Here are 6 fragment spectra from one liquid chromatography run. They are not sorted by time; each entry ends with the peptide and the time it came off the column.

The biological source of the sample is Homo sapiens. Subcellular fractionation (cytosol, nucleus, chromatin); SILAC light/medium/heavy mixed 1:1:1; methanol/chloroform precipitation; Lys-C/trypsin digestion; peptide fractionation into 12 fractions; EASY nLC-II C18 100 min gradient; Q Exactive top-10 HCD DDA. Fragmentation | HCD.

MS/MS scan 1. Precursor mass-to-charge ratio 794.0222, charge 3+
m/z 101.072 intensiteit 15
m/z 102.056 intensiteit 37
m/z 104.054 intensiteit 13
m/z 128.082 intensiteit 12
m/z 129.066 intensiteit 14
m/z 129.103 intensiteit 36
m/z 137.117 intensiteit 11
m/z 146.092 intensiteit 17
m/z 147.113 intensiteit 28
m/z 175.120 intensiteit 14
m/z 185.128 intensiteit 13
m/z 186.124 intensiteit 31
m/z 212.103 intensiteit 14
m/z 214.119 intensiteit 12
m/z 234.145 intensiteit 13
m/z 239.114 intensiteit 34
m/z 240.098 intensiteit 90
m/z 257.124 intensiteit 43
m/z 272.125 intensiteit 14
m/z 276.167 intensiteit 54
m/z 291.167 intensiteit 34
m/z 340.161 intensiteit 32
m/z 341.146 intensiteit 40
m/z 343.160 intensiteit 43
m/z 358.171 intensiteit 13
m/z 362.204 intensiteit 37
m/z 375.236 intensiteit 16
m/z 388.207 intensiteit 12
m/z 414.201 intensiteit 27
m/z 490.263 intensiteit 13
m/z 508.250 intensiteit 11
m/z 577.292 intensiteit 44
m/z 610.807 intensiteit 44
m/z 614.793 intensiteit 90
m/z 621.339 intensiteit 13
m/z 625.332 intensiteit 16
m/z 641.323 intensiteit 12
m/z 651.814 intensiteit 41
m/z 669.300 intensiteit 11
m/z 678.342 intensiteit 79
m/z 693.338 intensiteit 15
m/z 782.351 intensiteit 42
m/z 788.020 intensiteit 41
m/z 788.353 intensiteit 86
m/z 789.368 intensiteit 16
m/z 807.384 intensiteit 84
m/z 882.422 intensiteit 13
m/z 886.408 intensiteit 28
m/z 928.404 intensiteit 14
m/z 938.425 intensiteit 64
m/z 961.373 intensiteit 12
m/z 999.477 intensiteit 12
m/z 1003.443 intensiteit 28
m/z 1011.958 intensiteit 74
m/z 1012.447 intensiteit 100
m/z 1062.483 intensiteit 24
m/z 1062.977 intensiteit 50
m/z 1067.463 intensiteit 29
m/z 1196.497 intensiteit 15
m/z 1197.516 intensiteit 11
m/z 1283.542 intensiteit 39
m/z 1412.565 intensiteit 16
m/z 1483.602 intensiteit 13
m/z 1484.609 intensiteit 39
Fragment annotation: 147.113 -> y1, 234.145 -> y2, 291.167 -> y3, 362.204 -> y4, 490.263 -> y5, 577.292 -> y6, 678.342 -> y7, 807.384 -> y8, 938.425 -> y9, 1067.463 -> y10, 1196.497 -> y11, 1283.542 -> y12, 1483.602 -> y14, 1011.958 -> y19²⁺, 1062.483 -> y20²⁺, 257.124 -> b2, 358.171 -> b3, 129.103 -> y1-H2O, 789.368 -> y8-H2O, 1003.443 -> y19-NH3²⁺, 239.114 -> b2-H2O, 240.098 -> b2-NH3, 340.161 -> b3-H2O, 341.146 -> b3-NH3, 508.250 -> b5-H2O, 101.072 -> a1, 788.020 -> parent-H2O³⁺, 788.353 -> parent-NH3³⁺, 129.066 -> int AG, 102.056 -> Imm-E, 104.054 -> Imm-M, 1062.977 -> y20²⁺ M+1
Rank 1: QQTPAENKAESEEMETSQAGSK
Conf.: confident, 99%
tR = 50.6 min

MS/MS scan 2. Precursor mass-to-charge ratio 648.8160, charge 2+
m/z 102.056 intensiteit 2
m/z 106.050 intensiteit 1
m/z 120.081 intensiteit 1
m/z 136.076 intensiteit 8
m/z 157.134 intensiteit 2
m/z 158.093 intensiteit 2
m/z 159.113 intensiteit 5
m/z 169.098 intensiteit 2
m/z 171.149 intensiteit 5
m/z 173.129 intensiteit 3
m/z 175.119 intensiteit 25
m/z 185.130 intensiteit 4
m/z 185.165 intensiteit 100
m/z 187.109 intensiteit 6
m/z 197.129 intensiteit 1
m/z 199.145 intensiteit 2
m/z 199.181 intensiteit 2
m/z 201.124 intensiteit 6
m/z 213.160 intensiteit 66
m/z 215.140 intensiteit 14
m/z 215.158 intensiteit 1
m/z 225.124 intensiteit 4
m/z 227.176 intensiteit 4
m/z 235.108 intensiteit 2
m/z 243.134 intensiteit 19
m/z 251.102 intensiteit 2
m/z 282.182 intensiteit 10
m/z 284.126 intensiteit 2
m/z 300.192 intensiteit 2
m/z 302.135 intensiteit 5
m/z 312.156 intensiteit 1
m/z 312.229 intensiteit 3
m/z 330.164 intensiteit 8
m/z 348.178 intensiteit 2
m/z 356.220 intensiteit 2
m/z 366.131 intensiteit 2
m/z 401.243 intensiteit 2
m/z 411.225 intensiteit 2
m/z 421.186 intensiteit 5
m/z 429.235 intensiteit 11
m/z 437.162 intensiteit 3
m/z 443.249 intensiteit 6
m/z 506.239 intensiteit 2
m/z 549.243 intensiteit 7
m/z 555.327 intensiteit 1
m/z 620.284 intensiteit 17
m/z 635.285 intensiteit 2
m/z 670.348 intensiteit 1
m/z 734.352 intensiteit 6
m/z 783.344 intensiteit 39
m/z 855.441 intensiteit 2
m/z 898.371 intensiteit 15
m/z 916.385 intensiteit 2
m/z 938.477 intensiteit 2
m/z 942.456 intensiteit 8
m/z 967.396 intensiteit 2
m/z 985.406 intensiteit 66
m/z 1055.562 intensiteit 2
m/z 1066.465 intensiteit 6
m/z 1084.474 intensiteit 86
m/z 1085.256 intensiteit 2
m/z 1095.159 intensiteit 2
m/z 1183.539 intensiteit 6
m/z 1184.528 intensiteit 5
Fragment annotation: 175.119 -> y1, 421.186 -> y3, 549.243 -> y4, 620.284 -> y5, 783.344 -> y6, 898.371 -> y7, 985.406 -> y8, 1084.474 -> y9, 1183.539 -> y10, 213.160 -> b2, 312.229 -> b3, 158.093 -> y1-NH3, 302.135 -> y5-NH3²⁺, 967.396 -> y8-H2O, 1066.465 -> y9-H2O, 185.165 -> a2, 159.113 -> int VS-CO, 169.098 -> int VS-H2O, 171.149 -> int VV-CO, 187.109 -> int VS, 199.145 -> int VV, 235.108 -> int YA, 366.131 -> int SDY, 136.076 -> Imm-Y
Rank 1: IVVSDYAQMDR
Conf.: confident, 99%
tR = 92.5 min

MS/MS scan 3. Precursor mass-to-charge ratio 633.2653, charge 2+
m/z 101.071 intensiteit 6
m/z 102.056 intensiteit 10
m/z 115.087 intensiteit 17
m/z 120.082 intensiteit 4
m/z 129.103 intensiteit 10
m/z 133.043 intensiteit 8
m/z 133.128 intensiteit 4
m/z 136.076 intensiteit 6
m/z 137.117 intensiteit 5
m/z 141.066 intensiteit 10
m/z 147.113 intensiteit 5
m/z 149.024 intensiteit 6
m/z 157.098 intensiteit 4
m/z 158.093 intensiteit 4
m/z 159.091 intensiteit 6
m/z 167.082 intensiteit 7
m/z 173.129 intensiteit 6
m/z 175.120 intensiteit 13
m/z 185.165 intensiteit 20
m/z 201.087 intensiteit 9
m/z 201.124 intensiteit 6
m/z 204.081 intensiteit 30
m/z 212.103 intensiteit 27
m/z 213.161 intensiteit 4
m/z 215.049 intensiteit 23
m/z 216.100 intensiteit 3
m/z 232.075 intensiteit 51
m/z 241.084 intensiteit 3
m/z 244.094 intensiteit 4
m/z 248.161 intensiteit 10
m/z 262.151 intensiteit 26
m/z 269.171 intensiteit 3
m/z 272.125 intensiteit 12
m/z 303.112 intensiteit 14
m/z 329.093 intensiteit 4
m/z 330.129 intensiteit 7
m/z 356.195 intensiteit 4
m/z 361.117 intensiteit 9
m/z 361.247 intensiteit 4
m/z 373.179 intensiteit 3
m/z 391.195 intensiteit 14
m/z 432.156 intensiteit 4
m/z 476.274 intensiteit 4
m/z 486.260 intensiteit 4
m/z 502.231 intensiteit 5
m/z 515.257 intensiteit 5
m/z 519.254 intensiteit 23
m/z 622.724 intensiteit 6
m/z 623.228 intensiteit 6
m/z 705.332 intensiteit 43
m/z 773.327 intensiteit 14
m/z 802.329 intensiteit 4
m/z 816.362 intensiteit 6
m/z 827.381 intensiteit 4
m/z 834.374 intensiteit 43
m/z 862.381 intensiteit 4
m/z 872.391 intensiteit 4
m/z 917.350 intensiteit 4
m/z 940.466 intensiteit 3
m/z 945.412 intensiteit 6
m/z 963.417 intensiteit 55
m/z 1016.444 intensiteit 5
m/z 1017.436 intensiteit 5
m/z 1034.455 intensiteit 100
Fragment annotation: 175.120 -> y1, 262.151 -> y2, 391.195 -> y3, 519.254 -> y4, 705.332 -> y5, 834.374 -> y6, 963.417 -> y7, 1034.455 -> y8, 232.075 -> b2, 303.112 -> b3, 432.156 -> b4, 158.093 -> y1-NH3, 373.179 -> y3-H2O, 502.231 -> y4-NH3, 816.362 -> y6-H2O, 945.412 -> y7-H2O, 1016.444 -> y8-H2O, 1017.436 -> y8-NH3, 204.081 -> a2, 201.087 -> int AE, 330.129 -> int AEE, 361.117 -> int C[Carbamidomethyl]AE, 101.071 -> Imm-Q, 102.056 -> Imm-E, 133.043 -> Imm-C(cam), 159.091 -> Imm-W
Rank 1: AC[Carbamidomethyl]AEEWQESR
Conf.: confident, 99%
tR = 51.8 min

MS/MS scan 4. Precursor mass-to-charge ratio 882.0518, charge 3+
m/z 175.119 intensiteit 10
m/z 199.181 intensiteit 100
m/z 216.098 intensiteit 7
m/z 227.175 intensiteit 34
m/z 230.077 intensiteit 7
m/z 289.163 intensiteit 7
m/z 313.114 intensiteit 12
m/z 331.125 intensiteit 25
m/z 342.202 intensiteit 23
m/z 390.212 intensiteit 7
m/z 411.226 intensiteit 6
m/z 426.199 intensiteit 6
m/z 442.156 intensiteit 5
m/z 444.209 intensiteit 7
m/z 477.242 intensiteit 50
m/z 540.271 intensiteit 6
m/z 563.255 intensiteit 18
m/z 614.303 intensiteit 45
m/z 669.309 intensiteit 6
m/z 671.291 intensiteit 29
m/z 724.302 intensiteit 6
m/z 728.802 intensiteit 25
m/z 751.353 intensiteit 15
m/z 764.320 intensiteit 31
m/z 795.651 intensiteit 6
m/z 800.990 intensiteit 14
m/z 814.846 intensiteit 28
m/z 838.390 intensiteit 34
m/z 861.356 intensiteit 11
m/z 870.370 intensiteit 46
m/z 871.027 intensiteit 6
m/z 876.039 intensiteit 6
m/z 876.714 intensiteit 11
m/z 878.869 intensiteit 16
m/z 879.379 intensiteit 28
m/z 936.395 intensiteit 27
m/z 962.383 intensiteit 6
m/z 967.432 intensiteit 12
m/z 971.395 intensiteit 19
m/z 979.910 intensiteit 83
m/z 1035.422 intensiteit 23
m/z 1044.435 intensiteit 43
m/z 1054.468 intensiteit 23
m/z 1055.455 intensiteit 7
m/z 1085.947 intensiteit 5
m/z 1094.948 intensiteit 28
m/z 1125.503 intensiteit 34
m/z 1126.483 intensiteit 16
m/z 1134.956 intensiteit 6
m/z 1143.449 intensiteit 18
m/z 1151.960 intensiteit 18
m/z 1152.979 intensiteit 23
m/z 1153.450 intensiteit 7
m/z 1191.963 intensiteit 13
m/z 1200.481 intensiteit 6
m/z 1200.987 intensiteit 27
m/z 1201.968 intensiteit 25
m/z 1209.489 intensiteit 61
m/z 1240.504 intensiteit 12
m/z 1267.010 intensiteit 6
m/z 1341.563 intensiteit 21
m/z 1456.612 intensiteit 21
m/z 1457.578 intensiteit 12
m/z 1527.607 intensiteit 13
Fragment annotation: 175.119 -> y1, 289.163 -> y2, 390.212 -> y3, 477.242 -> y4, 614.303 -> y5, 751.353 -> y6, 838.390 -> y7, 967.432 -> y8, 1054.468 -> y9, 1125.503 -> y10, 563.255 -> y10²⁺, 1341.563 -> y12, 671.291 -> y12²⁺, 1456.612 -> y13, 728.802 -> y13²⁺, 764.320 -> y14²⁺, 814.846 -> y15²⁺, 878.869 -> y16²⁺, 936.395 -> y17²⁺, 979.910 -> y18²⁺, 1044.435 -> y19²⁺, 1094.948 -> y20²⁺, 1151.960 -> y21²⁺, 1209.489 -> y22²⁺, 227.175 -> b2, 342.202 -> b3, 971.395 -> y18-NH3²⁺, 1035.422 -> y19-H2O²⁺, 1085.947 -> y20-H2O²⁺, 1143.449 -> y21-NH3²⁺, 1200.481 -> y22-H2O²⁺, 1200.987 -> y22-NH3²⁺, 540.271 -> b5-NH3, 669.309 -> b6-NH3, 870.370 -> b8-H2O, 199.181 -> a2, 876.039 -> parent-H2O³⁺, 216.098 -> int NT, 230.077 -> int DN, 313.114 -> int DNT-H2O, 331.125 -> int DNT, 444.209 -> int LDNT
Rank 1: LLDNTESDQTADTDASESHHSTNR
Conf.: confident, 99%
tR = 56.1 min

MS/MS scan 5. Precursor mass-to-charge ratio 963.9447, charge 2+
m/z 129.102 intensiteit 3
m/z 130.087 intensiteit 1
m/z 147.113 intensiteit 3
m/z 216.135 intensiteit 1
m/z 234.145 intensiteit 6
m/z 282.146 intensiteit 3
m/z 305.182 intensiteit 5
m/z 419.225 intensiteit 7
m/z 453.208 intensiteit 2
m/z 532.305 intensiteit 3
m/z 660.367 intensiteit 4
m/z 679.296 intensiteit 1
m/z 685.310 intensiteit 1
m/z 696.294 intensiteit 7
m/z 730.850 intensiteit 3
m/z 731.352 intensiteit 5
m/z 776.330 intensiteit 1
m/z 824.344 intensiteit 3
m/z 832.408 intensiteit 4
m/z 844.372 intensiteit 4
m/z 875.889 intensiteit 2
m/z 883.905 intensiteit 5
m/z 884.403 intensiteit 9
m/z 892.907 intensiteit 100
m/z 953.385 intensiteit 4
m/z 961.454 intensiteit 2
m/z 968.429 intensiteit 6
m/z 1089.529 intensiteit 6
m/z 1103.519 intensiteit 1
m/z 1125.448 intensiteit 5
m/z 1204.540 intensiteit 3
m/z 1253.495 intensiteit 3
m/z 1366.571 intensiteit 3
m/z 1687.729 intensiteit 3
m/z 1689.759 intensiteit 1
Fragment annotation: 147.113 -> y1, 234.145 -> y2, 305.182 -> y3, 419.225 -> y4, 532.305 -> y5, 660.367 -> y6, 832.408 -> y8, 961.454 -> y9, 1089.529 -> y11, 1204.540 -> y12, 1687.729 -> y17, 844.372 -> y17²⁺, 892.907 -> y18²⁺, 129.102 -> y1-H2O, 130.087 -> y1-NH3, 216.135 -> y2-H2O, 883.905 -> y18-H2O²⁺, 884.403 -> y18-NH3²⁺, 282.146 -> int PPS, 453.208 -> int PPSGN
Rank 1: AAPPSGNQN[Deamidated]GAEGDQINASK
Conf.: confident, 98%
tR = 50.9 min

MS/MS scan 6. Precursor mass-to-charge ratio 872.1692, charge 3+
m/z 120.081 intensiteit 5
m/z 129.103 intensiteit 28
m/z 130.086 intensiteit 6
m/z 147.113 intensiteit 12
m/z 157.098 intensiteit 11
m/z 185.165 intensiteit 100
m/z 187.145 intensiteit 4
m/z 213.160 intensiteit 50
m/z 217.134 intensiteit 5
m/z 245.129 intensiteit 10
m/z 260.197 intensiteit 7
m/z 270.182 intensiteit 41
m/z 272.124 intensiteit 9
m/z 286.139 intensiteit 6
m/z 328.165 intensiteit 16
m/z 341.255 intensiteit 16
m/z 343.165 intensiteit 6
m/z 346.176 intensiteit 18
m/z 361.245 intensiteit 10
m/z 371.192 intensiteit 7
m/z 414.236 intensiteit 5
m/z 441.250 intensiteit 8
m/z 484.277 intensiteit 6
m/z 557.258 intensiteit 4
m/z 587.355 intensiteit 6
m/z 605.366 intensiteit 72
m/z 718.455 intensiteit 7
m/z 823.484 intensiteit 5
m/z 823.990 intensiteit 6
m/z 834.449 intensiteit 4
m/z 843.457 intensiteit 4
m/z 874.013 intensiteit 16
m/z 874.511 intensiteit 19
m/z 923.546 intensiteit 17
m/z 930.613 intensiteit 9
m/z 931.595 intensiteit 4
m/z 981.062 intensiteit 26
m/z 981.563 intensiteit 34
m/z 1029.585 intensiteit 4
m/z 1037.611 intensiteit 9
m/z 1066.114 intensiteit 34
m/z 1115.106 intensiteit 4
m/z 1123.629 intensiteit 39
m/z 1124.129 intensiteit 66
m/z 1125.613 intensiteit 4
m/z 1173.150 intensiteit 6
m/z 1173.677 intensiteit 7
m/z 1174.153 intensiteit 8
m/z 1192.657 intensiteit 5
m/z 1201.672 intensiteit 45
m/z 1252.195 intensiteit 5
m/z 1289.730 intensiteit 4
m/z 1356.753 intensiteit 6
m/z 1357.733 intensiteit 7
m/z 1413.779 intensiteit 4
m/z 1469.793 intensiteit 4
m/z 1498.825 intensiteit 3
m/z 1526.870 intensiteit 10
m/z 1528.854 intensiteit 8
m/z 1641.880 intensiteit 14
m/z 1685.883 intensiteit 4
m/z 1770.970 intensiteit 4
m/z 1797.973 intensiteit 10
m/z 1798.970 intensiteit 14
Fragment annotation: 147.113 -> y1, 260.197 -> y2, 361.245 -> y3, 605.366 -> y5, 718.455 -> y6, 823.484 -> y14²⁺, 874.013 -> y15²⁺, 923.546 -> y16²⁺, 981.062 -> y17²⁺, 1037.611 -> y18²⁺, 1066.114 -> y19²⁺, 1123.629 -> y20²⁺, 1173.150 -> y21²⁺, 1201.672 -> y22²⁺, 213.160 -> b2, 270.182 -> b3, 484.277 -> b5, 1797.973 -> b17, 129.103 -> y1-H2O, 130.086 -> y1-NH3, 587.355 -> y5-H2O, 1115.106 -> y20-NH3²⁺, 1192.657 -> y22-H2O²⁺, 185.165 -> a2, 157.098 -> int VG, 217.134 -> int PF-CO, 245.129 -> int PF, 272.124 -> int GVN[Deamidated], 286.139 -> int N[Deamidated]GL, 328.165 -> int PFT-H2O, 346.176 -> int PFT, 371.192 -> int VGVN[Deamidated], 120.081 -> Imm-F, 823.990 -> y14²⁺ M+1, 874.511 -> y15²⁺ M+1, 981.563 -> y17²⁺ M+1, 1124.129 -> y20²⁺ M+1, 1798.970 -> b17 M+1
Rank 1: LVGVN[Deamidated]GLDVTSLRPFDLVIPFTIK
Conf.: confident, 99%
tR = 110.0 min